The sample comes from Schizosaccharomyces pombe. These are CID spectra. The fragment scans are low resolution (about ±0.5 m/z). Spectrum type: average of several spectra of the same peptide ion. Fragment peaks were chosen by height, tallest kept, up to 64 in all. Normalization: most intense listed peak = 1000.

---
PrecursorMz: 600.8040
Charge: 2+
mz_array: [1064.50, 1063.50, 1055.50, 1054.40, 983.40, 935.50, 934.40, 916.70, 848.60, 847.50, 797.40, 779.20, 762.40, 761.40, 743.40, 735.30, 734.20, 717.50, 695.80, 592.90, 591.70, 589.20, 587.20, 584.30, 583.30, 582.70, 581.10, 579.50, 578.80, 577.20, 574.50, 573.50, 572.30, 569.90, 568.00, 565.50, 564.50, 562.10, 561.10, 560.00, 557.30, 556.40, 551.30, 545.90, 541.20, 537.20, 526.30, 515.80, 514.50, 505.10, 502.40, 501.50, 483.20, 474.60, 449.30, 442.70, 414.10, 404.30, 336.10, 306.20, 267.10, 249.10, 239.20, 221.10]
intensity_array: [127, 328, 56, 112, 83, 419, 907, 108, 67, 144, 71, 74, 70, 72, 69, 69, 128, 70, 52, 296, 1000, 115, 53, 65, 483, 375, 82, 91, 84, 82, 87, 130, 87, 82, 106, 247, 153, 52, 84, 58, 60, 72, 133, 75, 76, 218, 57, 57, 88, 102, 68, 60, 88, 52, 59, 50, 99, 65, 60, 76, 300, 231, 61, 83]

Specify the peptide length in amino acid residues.
The peptide is 10 residues long.

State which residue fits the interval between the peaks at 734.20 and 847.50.
That is a gap of 113.30, so it matches leucine or isoleucine (L/I) (residue mass 113.08).

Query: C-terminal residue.
Lysine, symbol K.

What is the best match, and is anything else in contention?
HESIQTTWAK (99%)

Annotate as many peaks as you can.
591.70,parent-H2O^2
934.40,y8
935.50,y8 iso1
1063.50,y9
267.10,b2
249.10,b2-H2O
847.50,y7
734.20,y6
1064.50,y9 iso1
589.20,y5-NH3
1054.40,b9
505.10,y4
983.40,b8
577.20,b5-H2O
779.20,b7-H2O
797.40,b7
735.30,y6 iso1
848.60,y7 iso1
404.30,y3
239.20,a2
336.10,b3-H2O
449.30,b4-H2O
1055.50,b9 iso1

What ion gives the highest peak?
The ion observed at m/z 591.70 is parent-H2O^2. It represents the whole peptide after loss of water.

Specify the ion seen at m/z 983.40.
The annotation at m/z 983.40 is b8, which stands for the first 8 residues (HESIQTTW), charge 1+.

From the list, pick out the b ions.
b2, b7, b8 and b9.